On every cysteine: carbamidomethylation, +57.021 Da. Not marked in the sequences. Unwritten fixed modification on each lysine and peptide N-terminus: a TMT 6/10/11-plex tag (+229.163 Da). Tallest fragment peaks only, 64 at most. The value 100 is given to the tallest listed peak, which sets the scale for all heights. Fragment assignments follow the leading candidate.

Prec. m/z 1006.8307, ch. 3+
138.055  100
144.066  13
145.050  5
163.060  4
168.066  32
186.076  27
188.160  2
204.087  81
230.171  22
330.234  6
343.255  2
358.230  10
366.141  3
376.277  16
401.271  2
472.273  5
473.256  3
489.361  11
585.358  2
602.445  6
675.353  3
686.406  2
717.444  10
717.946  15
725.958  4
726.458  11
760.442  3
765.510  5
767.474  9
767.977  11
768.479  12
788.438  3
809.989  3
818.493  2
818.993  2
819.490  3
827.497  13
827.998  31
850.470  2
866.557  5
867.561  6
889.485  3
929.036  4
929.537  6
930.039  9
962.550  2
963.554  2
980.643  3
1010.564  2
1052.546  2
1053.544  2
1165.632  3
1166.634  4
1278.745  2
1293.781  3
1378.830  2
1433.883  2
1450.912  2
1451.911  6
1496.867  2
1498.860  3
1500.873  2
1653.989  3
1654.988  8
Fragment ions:
mz,ion
376.277,y1 +K
489.361,y2 +L
602.445,y3 +L
765.510,y4 +Y
866.557,y5 +T
358.230,b1 +Q
472.273,b2 +N
585.358,b3 +I
686.406,b4 +T
962.550,b6 +YL
330.234,a1
138.055,oxonium HexNAc fragment
144.066,oxonium HexNAc fragment
168.066,oxonium HexNAc-2H2O
186.076,oxonium HexNAc-H2O
204.087,oxonium HexNAc
366.141,oxonium HexHexNAc
725.958,Y0^2+
827.497,Y1^2+
929.036,Y2^2+
1450.912,Y0
1653.989,Y1
230.171,cleaved tag
867.561,y5 isotope
929.537,Y2^2+ isotope
930.039,Y2^2+ 2nd isotope
963.554,b6 isotope
Proposed peptide: QNITYLLK carrying about 1566 Da of N-glycan of unsettled composition, taking the precursor as the M+2 isotope peak - 90%
Measured neutral mass: 3017.470 Da

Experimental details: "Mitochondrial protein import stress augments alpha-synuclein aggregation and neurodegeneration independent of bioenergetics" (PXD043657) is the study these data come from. This one is from Mus musculus. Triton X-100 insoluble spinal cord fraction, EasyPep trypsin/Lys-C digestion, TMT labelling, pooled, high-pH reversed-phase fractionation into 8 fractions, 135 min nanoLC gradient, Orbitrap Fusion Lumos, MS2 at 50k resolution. The sample: material: spinal cord, Triton X-100 insoluble fraction; extract: 0.5% Triton X-100 insoluble fraction. The digestion used trypsin. The experiment used Orbitrap Fusion Lumos as its mass spectrometer.